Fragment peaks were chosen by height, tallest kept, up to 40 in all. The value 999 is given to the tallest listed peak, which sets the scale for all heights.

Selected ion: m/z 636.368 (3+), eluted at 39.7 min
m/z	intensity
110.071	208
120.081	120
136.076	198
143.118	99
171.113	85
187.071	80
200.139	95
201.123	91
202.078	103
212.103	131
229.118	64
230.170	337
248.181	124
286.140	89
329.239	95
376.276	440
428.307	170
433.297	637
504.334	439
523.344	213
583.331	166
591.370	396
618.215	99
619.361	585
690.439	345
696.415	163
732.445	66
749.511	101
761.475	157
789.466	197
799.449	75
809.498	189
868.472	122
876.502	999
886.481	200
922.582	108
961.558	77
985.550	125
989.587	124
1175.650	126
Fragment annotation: 876.502 [b6], 433.297 [y2], 619.361 [y4], 376.276 [y1], 504.334 [y3], 591.370 [b3], 690.439 [b4], 230.170 [tag ion], 136.076 [Imm-Y], 789.466 [y6], 428.307 [b2], 761.475 [b5], 1175.650 [b9], 989.587 [b7], 143.118 [VA-CO internal], 329.239 [b1], 201.123 [DL-CO internal], 286.140 [VAD internal], 171.113 [VA internal], 187.071 [AD internal], 732.445 [y5], 229.118 [DL internal]
Peptide call: [TMT6plex]-VVYVADLQ[Deamidated]GLN[Deamidated]AGK[TMT6plex]
Confidence: 0.99
PTMs: a TMT 6/10/11-plex tag on the N-terminus, deamidation on Q8, deamidation on N11 and a TMT 6/10/11-plex tag on K14; Chemical formula: C81[13C]8H145N17[15N]2O26; Calculated monoisotopic mass: 1906.0817 Da; Cleavages seen: 13 of 13; Source protein: Large ribosomal subunit protein uL10 (rplJ, A0ABN7CDS2); Location: 22-35; Precursor neutral mass: 1906.082 Da

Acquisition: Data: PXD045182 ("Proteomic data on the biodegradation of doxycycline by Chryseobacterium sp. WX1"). In terms of species, the sample is from Chryseobacterium sp. P567. Sample details: strain: WX1; material: cells; time: 24 h; medium: doxycycline degradation medium. The peptides result from digestion with trypsin. How were the spectra acquired? On Orbitrap Exploris 480, using HCD.